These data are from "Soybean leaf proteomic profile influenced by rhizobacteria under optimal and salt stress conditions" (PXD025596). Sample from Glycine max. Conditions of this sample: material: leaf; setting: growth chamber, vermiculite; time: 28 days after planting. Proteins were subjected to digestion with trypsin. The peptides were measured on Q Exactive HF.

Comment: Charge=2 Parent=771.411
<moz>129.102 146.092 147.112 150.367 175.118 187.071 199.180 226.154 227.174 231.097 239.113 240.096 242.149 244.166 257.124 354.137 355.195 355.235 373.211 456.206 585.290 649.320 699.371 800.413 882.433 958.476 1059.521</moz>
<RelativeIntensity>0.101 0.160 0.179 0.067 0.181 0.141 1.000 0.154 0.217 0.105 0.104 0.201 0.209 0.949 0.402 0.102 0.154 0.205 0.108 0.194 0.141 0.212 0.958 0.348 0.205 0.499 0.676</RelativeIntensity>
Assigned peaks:
| m/z | ion |
|---|---|
| 147.112 | y1 +K |
| 244.166 | y2 +P |
| 373.211 | y3 +E |
| 699.371 | y7 |
| 800.413 | y8 +T |
| 958.476 | y10 +GT |
| 1059.521 | y11 +T |
| 227.174 | b2 +II |
| 355.235 | b3 +Q |
| 129.102 | y1-H2O |
| 226.154 | y2-H2O |
| 355.195 | y3-H2O |
| 585.290 | y6-NH3 |
| 649.320 | y13-H2O^2 |
| 199.180 | a2 |
| 242.149 | internal IQ |
| 257.124 | internal QQ |
| 456.206 | internal PSAAE |
Leading candidate: IIQQTGTTPSAAEPK (confidence 0.99)
Mods: none; Calculated monoisotopic mass: 1540.8097 Da; Matched intensity: 84%; Cleavages seen: 9 of 14; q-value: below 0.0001; Measured neutral mass: 1540.807 Da; Stretches of unproven order: G6-T7, P9-A12